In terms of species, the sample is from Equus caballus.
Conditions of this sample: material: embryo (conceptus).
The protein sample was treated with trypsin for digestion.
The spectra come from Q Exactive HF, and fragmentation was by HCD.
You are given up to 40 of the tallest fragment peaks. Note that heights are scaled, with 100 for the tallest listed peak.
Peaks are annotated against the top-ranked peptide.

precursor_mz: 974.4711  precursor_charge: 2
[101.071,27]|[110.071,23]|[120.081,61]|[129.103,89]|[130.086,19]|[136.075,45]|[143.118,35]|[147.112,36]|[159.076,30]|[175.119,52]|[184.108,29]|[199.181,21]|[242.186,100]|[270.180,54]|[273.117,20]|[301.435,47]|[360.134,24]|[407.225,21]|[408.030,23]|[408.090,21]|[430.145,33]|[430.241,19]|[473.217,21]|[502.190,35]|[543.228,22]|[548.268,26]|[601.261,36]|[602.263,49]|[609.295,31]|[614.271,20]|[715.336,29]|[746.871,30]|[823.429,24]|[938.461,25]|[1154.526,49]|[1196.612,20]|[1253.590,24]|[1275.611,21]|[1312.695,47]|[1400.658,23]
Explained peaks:
mz,ion
242.186,a2
129.103,a1
120.081,F immonium
270.180,b2
175.119,y1
1154.526,y10
136.075,Y immonium
609.295,y5
548.268,b4
938.461,y8
823.429,y7
1253.590,y11
1400.658,y12
Best match: [Carbamidomethyl]-VLYDFVTDDTISPYSR
Chance of being right: 0.65
Precursor neutral mass: 1946.928 Da